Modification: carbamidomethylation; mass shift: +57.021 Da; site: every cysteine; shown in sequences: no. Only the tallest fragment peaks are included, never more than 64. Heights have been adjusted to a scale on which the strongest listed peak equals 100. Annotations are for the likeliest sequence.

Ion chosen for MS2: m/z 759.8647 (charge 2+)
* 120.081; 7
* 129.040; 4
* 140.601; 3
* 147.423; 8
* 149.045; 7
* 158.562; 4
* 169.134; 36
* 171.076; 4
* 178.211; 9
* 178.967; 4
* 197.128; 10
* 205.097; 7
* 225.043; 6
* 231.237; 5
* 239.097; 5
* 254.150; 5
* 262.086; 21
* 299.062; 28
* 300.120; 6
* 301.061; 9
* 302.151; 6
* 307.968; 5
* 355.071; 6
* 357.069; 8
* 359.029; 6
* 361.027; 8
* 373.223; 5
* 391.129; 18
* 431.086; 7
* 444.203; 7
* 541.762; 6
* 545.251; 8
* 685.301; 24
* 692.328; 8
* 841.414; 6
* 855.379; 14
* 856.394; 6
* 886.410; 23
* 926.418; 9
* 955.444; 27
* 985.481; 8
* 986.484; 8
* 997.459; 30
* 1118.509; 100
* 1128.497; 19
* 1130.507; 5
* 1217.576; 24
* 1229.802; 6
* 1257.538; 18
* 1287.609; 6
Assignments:
120.081	F immonium
205.097	b2
254.150	internal-GPV
302.151	b3
685.301	y6
955.444	y8
1118.509	y9
1217.576	y10
Match: FGPVYNRPPEEVD
ID confidence: 99%
PTMs: none; Error: -0.1 ppm; Share of listed intensity explained: 32%; Cleavages seen: 5 of 12; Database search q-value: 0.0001

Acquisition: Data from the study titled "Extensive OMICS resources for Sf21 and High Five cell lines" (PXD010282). Species listed for the study: Spodoptera frugiperda and Trichoplusia ni. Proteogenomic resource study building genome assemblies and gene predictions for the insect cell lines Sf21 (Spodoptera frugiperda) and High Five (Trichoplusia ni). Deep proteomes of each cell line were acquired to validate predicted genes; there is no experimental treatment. Experimental condition: strain: High Five; material: cells; extract: tryptic peptides, high pH reversed-phase prefractionated; method: MaxQuant Andromeda peak list, HCD FTMS. Proteins were proteolysed with trypsin. The peak lists were processed by MaxQuant, which moves fragments of known charge to their 1+ m/z.